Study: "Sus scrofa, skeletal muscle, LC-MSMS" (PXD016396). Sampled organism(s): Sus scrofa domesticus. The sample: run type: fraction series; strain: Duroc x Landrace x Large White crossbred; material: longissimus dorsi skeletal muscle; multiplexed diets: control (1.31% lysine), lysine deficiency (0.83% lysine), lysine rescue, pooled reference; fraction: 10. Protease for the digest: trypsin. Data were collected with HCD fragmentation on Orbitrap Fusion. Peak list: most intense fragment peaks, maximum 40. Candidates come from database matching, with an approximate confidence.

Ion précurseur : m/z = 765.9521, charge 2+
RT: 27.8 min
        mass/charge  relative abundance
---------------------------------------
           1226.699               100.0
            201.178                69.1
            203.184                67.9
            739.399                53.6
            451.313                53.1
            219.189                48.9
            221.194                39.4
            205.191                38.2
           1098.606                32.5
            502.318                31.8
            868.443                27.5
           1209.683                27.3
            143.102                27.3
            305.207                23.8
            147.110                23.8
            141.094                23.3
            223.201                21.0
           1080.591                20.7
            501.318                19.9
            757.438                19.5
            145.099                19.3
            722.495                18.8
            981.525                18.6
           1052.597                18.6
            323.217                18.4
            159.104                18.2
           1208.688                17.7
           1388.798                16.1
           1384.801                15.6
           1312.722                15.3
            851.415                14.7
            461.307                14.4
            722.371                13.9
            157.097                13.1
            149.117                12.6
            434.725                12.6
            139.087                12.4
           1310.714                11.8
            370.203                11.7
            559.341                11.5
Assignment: (+304.21)-RYDEIVK(+304.21) (prob. 0.99)
Matched intensity: 25%
Cleavages seen: 5 of 6
Neutral mass: 1529.890 Da
Residues whose order the peaks leave open: Y2-D3
Explained peaks:
434.73: b4++
451.31: y1+
461.31: b1+
722.37: b3-NH3+
739.40: b3+
757.44: precursor-NH3++
851.42: b4-NH3+
868.44: b4+
981.53: b5+
1052.60: y6-H2O+
1080.59: b6+